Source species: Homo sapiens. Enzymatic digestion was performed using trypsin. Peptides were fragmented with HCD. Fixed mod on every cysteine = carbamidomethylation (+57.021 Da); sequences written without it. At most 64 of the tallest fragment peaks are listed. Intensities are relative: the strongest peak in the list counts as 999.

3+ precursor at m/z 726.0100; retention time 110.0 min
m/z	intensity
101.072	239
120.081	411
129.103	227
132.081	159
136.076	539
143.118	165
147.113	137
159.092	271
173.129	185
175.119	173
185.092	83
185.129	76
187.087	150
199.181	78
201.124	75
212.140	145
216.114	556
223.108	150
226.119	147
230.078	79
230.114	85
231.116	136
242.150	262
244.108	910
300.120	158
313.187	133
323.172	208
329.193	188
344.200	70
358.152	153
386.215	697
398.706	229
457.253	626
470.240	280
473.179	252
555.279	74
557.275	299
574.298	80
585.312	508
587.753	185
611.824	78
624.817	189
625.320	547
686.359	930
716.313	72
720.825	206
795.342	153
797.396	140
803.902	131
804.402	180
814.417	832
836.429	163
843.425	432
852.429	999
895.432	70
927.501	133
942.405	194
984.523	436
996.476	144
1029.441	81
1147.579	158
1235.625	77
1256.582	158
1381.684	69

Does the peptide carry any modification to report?
Modifications to report: none.

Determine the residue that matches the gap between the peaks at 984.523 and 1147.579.
A difference of 163.056 is observed; it matches tyrosine (Y), residue mass 163.063.

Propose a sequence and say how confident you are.
  GWNDPPQFSYGLQTQAGGPR | high

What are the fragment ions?
y16^2 at 852.43, y7 at 686.36, b2 at 244.11, y8 at 814.42, y4 at 386.22, y5 at 457.25, a2 at 216.11, imm Y at 136.08, y6 at 585.31, y10 at 984.52, y16-H2O^2 at 843.43, imm F at 120.08, int. PPQFS at 557.28, int. PPQF at 470.24, imm W at 159.09, int. LQ at 242.15, b4 at 473.18, imm Q at 101.07, y8-H2O^2 at 398.71, int. PPQ at 323.17, b8 at 942.41, y3 at 329.19, y15^2 iso1 at 804.40, y1 at 175.12, y11 at 1147.58, b3 at 358.15, b7 at 795.34, int. PQ at 226.12, y8-NH3 at 797.40, y9 at 927.50, y15^2 at 803.90, int. QT at 230.11, b9 at 1029.44, y11^2 at 574.30, int. ND at 230.08, y13 at 1381.68

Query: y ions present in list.
y1, y3, y4, y5, y6, y7, y8, y9, y10, y11, y13, y15 and y16.

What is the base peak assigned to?
The identity of the m/z 852.429 peak is y16^2: the last 16 residues (PPQFSYGLQTQAGGPR), charge 2+.

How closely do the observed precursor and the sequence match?
That is an error of -2.4 ppm, since the calculated m/z is 726.0117.

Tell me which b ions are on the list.
b2, b3, b4, b7, b8 and b9.